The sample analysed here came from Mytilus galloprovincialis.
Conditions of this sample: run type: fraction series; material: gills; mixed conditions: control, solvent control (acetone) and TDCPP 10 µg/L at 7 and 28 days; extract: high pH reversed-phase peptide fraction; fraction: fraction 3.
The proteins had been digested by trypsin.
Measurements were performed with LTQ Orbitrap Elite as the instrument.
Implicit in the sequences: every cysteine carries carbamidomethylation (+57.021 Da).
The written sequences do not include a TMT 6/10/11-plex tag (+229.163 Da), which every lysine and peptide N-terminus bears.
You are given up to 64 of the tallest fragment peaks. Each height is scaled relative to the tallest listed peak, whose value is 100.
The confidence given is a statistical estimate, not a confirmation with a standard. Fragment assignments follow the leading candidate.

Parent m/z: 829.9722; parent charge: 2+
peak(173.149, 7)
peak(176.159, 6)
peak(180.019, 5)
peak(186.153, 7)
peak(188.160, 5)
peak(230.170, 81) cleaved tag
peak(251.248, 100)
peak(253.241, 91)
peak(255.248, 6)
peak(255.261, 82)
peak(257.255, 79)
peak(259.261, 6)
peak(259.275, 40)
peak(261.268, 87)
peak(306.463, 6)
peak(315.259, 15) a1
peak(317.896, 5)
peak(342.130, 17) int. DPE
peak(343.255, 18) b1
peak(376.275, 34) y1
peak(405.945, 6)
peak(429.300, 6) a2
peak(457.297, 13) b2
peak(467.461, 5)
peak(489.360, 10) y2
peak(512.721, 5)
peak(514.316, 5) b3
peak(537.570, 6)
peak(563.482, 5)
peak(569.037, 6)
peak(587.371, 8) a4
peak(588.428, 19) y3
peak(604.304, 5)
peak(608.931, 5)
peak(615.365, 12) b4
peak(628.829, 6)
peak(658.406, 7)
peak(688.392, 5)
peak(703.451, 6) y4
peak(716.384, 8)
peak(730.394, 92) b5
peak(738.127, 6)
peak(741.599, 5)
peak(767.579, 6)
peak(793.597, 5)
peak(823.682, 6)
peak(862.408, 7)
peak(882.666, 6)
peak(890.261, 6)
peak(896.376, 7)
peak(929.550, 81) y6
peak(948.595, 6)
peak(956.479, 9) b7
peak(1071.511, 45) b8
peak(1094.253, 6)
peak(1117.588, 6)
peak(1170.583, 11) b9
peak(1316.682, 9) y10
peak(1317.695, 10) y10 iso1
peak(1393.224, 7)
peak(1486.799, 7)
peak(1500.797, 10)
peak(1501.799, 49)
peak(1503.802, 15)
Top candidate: LNGTDPEDVIK
Confidence: 0.99
Not ruled out: -
Modified residues: only the fixed ones
Calculated mass: 1657.9292 Da
Mass error: +0.4 ppm
Bonds covered: 9 of 10
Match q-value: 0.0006
Species: Mytilus galloprovincialis
Measured neutral mass: 1657.930 Da
Order not shown by the fragments: P6-E7